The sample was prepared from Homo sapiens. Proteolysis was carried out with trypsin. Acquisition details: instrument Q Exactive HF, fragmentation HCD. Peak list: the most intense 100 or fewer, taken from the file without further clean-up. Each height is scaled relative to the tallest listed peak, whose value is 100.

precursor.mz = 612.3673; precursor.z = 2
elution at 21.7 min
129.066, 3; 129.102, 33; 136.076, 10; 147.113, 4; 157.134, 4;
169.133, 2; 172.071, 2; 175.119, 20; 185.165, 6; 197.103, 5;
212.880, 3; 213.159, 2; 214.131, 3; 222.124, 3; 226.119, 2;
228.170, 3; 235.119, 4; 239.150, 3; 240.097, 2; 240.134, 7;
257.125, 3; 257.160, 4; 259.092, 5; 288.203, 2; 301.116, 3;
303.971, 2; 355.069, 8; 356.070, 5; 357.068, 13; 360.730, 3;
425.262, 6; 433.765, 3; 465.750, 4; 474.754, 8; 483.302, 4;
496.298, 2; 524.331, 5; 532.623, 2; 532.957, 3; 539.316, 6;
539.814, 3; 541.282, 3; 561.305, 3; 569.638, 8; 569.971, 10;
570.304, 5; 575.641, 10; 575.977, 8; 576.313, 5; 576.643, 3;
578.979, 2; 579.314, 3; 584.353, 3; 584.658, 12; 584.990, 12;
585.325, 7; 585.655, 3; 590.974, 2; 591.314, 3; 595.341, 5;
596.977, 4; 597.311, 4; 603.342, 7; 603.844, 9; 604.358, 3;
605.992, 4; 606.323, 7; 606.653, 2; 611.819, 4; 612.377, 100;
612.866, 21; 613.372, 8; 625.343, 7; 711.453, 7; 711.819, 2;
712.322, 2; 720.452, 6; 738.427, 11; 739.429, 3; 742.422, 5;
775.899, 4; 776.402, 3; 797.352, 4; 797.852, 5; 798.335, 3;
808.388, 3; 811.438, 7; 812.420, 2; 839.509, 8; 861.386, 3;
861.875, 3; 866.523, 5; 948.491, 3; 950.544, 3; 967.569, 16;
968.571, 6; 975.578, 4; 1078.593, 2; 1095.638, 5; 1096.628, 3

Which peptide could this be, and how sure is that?
KQQQVPVAGIR, very strong, 99%

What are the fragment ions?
{"175.12": "y1", "239.15": "b2-H2O", "240.13": "b2-NH3", "257.16": "b2", "288.20": "y2", "711.45": "y7", "839.51": "y8", "950.54": "y9-NH3", "967.57": "y9", "968.57": "y9 isotope", "1078.59": "y10-NH3"}

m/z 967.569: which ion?
At m/z 967.569: y9, corresponding to the last 9 residues (QQVPVAGIR), charge 1+.

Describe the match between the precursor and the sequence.
The deviation from the calculated m/z of 612.3646 is +4.4 ppm.

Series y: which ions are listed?
y1, y2, y7, y8 and y9.

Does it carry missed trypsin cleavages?
The sequence shows 1: after K1.